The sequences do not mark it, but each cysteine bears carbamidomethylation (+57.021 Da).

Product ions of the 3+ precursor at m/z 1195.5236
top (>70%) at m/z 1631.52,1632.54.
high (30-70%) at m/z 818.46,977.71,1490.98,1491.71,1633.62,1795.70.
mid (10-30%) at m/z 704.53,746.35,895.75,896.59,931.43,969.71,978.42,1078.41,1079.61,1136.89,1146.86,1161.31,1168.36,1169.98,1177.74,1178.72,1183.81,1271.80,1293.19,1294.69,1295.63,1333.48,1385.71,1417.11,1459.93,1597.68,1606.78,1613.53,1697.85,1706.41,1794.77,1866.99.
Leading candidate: (ac)-MDDSFDEERYDSVYANDPVSEFLNVTESLR
Assignment confidence: fairly high
Modified residues: acetylation on the N-terminus | Formula: C154H226N38O59S | Monoisotopic mass: 3583.5573 Da | Mass error: -2.3 ppm | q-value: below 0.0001 | Precursor neutral mass: 3583.549 Da | Order not fixed by the main ion series: D2-D6, E7-V13, A15-V19, S20-E21, V25-R30
Interpreted peaks:
704.53,y6
818.46,y7
931.43,y8
977.71,y17(2+)
1078.41,y9
1136.89,b19-H2O(2+)
1294.69,y11
1295.63,y11+i
1417.11,y24(2+)
1490.98,y13 or b25(2+)
1613.53,b13-H2O
1631.52,b13
1632.54,b13+i
1706.41,y29(2+)
1794.77,b14

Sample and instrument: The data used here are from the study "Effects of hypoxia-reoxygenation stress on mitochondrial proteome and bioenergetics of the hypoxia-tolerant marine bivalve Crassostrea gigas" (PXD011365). Organism(s): Magallana gigas. Experimental condition: material: gill mitochondria; extract: phosphoprotein-enriched mitochondrial proteins. The protease here was trypsin. Fragment masses are of low resolution, good to about 0.5 m/z.